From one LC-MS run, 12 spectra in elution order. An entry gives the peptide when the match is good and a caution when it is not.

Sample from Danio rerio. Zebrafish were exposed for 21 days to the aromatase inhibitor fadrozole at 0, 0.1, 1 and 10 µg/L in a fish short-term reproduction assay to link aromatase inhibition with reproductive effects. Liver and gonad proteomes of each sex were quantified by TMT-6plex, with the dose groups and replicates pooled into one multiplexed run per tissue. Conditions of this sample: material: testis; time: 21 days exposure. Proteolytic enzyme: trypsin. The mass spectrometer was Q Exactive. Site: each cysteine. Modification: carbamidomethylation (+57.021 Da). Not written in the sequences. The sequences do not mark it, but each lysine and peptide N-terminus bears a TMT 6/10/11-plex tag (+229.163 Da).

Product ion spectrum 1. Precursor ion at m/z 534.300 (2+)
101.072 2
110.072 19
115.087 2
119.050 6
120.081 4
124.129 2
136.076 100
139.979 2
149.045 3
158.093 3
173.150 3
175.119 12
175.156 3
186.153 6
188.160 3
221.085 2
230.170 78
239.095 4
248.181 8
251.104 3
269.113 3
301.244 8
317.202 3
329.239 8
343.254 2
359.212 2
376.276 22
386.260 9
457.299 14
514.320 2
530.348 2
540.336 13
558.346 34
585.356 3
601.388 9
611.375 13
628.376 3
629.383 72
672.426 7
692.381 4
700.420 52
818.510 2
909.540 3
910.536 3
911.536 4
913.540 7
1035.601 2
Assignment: VGATAAVYS, 99%
Assigned peaks:
ion	m/z
y2+	269.113
b1+	329.239
b2+	386.260
b3+	457.299
b4+	558.346
b5+	629.383
b6+	700.420
y2-H2O+	251.104
b4-H2O+	540.336
b5-H2O+	611.375
a1+	301.244
a4+	530.348
a5+	601.388
a6+	672.426
imm(Y)	136.076
whole tag	230.170

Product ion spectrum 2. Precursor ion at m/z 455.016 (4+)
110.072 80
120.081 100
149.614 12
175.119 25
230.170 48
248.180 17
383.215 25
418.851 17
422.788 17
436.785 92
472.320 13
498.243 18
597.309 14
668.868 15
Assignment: KVGEVTFVDAHR with an M+1 precursor, 90%
Assigned peaks:
ion	m/z
y1+	175.119
y3+	383.215
y4+	498.243
y5+	597.309
b4++	436.785
imm(H)	110.072
imm(F)	120.081
whole tag	230.170

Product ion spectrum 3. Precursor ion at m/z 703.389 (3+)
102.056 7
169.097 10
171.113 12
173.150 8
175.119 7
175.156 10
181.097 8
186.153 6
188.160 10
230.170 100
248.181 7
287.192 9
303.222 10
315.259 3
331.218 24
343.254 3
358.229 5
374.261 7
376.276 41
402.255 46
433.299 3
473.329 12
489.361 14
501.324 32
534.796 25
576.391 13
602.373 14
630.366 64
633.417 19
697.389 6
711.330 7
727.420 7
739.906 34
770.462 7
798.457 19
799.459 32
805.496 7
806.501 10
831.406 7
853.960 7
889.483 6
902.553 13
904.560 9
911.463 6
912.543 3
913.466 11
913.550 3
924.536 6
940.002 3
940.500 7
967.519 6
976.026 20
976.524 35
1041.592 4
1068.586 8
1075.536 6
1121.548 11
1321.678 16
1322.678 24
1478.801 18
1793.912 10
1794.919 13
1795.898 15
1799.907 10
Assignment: no confident match

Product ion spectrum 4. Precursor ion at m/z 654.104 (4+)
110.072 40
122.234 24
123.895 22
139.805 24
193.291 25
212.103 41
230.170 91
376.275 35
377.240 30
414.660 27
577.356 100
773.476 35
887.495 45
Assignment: FLSPVVPNYENVHPNYHK with an M+1 precursor, 85%
Assigned peaks:
ion	m/z
y1+	376.275
y5+	887.495
b1+	377.240
b3+	577.356
b5+	773.476
internal PN	212.103
imm(H)	110.072
whole tag	230.170

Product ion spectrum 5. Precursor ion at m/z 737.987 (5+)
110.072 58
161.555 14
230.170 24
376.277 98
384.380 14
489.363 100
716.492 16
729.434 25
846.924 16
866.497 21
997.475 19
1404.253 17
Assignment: TAVIDHHNYDISDPGEHTLIVADPENLLK with an M+1 precursor, 60%
Assigned peaks:
ion	m/z
y1+	376.277
y2+	489.363
y4+	716.492
b5+	729.434
b6+	866.497
b16++	997.475
b13-H2O++	846.924
imm(H)	110.072
whole tag	230.170

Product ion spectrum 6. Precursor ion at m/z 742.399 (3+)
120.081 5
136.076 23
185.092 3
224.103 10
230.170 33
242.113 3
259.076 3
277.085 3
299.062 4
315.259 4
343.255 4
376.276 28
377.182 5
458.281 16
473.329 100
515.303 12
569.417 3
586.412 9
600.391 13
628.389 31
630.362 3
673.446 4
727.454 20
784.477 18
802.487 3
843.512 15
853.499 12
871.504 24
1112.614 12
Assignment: LDGLVGSPSGYM(+15.99)ESLPK with an M+1 precursor, 95%
Assigned peaks:
ion	m/z
y1+	376.276
y2+	473.329
y3+	586.412
y4+	673.446
y5+	802.487
b1+	343.255
b2+	458.281
b3+	515.303
b4+	628.389
b5+	727.454
b6+	784.477
b7+	871.504
b10+	1112.614
b7-H2O+	853.499
a1+	315.259
a4+	600.391
a7+	843.512
internal SP	185.092
internal GSP-H2O	224.103
internal GSP	242.113
internal M(+15.99)E-H2O	259.076
internal M(+15.99)E	277.085
imm(Y)	136.076
whole tag	230.170

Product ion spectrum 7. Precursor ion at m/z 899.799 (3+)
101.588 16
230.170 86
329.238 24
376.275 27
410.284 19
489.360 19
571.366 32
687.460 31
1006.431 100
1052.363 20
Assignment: MDATENDVEDLTIQGFPTIK with an M+2 precursor, 60%
Assigned peaks:
ion	m/z
y1+	376.275
y2+	489.360
y4+	687.460
b7+	1006.431
whole tag	230.170

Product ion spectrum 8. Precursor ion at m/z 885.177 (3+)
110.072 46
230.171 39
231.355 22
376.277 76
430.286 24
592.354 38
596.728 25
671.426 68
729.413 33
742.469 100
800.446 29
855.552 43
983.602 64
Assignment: VTLQAIGAQEAALTAIAAHTDK with an M+2 precursor, 90%
Assigned peaks:
ion	m/z
y1+	376.277
y3+	592.354
y4+	729.413
y5+	800.446
b2+	430.286
b4+	671.426
b5+	742.469
b6+	855.552
b8+	983.602
imm(H)	110.072
whole tag	230.171

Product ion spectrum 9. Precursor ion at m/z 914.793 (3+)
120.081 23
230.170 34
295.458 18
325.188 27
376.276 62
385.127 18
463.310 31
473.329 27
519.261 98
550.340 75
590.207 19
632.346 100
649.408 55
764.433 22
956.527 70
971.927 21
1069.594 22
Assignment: SSDLPLNIECFMNDIDVSSK, 90%
Assigned peaks:
ion	m/z
y1+	376.276
y2+	463.310
y3+	550.340
y4+	649.408
y5+	764.433
b3+	519.261
b4+	632.346
b7+	956.527
internal PLN	325.188
imm(F)	120.081
whole tag	230.170

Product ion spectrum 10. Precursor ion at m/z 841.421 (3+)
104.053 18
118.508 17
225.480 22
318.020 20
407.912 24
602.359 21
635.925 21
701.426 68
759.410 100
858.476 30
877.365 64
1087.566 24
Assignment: TLDEAVNNIVSFLGMQPCER, 60%
Assigned peaks:
ion	m/z
y7+	877.365
b5+	759.410
b6+	858.476
imm(M)	104.053

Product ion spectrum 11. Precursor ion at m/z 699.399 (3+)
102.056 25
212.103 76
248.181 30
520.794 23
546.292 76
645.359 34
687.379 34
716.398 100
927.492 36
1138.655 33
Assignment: MGQVAPNLAALIGEVVGAR with an M+1 precursor, 90%
Assigned peaks:
ion	m/z
y7+	687.379
b3+	546.292
b4+	645.359
b5+	716.398
b7+	927.492
internal PN	212.103
imm(E)	102.056

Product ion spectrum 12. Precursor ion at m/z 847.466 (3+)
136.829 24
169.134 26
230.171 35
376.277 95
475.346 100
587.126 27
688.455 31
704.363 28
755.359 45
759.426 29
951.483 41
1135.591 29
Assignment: YMSSGPVLAMVWEGLNVVK with an M+2 precursor, 90%
Assigned peaks:
ion	m/z
y1+	376.277
y2+	475.346
y4+	688.455
b5+	755.359
b7+	951.483
b9+	1135.591
whole tag	230.171